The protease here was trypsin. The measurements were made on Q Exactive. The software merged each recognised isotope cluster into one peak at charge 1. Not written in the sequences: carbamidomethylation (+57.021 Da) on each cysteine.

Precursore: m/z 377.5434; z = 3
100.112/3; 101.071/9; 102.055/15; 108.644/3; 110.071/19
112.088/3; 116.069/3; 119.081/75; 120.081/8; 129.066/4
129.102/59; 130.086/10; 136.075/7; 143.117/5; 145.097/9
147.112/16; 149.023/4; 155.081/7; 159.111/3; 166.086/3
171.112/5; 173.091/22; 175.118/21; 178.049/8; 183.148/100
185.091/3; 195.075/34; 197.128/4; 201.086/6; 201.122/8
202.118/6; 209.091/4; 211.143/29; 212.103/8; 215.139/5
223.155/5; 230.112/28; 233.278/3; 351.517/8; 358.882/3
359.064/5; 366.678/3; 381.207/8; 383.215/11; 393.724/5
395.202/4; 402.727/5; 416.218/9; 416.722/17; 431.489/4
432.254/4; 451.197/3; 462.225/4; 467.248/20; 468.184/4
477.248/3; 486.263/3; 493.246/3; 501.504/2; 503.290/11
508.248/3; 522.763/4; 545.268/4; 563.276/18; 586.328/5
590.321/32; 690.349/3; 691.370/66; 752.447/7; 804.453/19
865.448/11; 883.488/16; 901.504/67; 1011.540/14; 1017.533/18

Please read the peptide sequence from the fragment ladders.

From precursor m/z 377.5434 and charge 3+, the neutral mass comes to 1129.608 Da.

y series, read from the C-terminus, beginning at water plus a proton (19.018):
y1 147.112: +128.094 = K
y3 432.254: +285.142 = a gap consistent with E + R, or V + W
y4 503.290: +71.036 = A
y5 590.321: +87.031 = S
y6 691.370: +101.049 = T
y7 804.453: +113.083 = L/I
y8 901.504: +97.051 = P
Mass difference, last y ion to MH+: 229.11 = a gap consistent with Q + T

So far the sequence reads [229.11 Da]PLTSA[285.142 Da]K, with masses in place of the unread parts. I and L are not distinguished.

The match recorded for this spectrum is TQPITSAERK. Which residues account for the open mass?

229.11: TQ, 229.106 by calculation
285.142: ER, 285.144 by calculation
Calculated mass 1129.609 Da; observed 1129.608 Da.

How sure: 99%
Marked peaks:
- y1 +K, 147.112
- y3 +ER, 432.254
- y4 +A, 503.290
- y5 +S, 590.321
- y6 +T, 691.370
- y7 +I, 804.453
- y7++, 402.727
- y8 +P, 901.504
- b2 +TQ, 230.112
- y1-H2O, 129.102
- y1-NH3, 130.086
- y4-NH3, 486.263
- y7-H2O++, 393.724
- y8-H2O, 883.488
- b2-H2O, 212.103
- a2, 202.118
- Imm-Q, 101.071
- Imm-E, 102.055
- Imm-R-NH3, 112.088